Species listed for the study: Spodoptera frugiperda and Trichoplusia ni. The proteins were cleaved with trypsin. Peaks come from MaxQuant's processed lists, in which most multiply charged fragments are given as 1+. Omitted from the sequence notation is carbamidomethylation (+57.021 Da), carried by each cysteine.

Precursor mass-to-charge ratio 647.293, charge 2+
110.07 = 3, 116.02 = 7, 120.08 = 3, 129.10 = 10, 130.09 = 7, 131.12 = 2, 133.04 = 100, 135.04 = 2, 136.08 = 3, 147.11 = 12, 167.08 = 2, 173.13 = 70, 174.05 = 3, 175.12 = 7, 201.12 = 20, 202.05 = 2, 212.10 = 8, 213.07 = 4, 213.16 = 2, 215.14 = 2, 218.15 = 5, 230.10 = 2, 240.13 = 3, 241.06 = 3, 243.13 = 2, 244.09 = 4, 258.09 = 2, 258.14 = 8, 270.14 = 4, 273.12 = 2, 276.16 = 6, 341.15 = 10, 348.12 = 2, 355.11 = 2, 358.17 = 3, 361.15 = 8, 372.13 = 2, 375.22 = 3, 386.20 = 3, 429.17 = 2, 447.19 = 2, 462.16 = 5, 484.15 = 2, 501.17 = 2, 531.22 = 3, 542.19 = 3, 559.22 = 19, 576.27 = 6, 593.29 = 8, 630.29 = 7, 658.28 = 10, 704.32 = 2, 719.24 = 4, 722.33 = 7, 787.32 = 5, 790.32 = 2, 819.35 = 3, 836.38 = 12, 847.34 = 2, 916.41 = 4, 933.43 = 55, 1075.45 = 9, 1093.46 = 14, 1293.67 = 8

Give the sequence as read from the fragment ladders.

Precursor neutral mass is 1292.571 Da (m/z 647.293, charge state 2+).

y ladder (C-terminus first), start = water + proton (19.018):
y1 147.11: +128.09 = K
y2 276.16: +129.05 = E
y3 375.22: +99.06 = V
y 593.29: +218.07 = maybe A + M(+15.99), or M + S; order not shown
y 722.33: +129.04 = E
y 836.38: +114.05 = N
y 933.43: +97.05 = P
y 1093.46: +160.03 = C(+57.02)
Last y ion to MH+: 200.12 = maybe L/I + S, or T + V; order not shown

b ladder as read from the N-terminus, with a proton (1.007) as the base:
b2 201.12: +200.11 = maybe L/I + S, or T + V; order not shown
b3 361.15: +160.03 = C(+57.02)

Reading, N- to C-terminus: <gap 200.11>CPNE<gap 218.07>VEK (unresolved stretches are given as masses).

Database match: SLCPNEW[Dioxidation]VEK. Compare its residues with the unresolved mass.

200.11: SL, 200.116 by calculation
218.07: W[Dioxidation], 218.069 by calculation
The peptide's calculated mass is 1292.571 Da.

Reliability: strong
Fragment ions: 129.10 (y1-H2O), 130.09 (y1-NH3), 133.04 (imm. C(cam)), 147.11 (y1), 173.13 (a2), 201.12 (b2), 212.10 (int PN), 244.09 (int NE), 258.14 (y2-H2O), 276.16 (y2), 341.15 (int PNE), 348.12 (int EW[Dioxidation]), 361.15 (b3), 372.13 (int CPN), 375.22 (y3), 429.17 (int EW[Dioxidation]V-H2O), 447.19 (int EW[Dioxidation]V), 462.16 (int NEW[Dioxidation]), 501.17 (int CPNE), 559.22 (int PNEW[Dioxidation]), 576.27 (y4-NH3), 593.29 (y4), 658.28 (int PNEW[Dioxidation]V), 704.32 (y5-H2O), 722.33 (y5), 787.32 (int PNEW[Dioxidation]VE), 819.35 (y6-NH3), 836.38 (y6), 916.41 (y7-NH3), 933.43 (y7), 1075.45 (y8-H2O), 1093.46 (y8)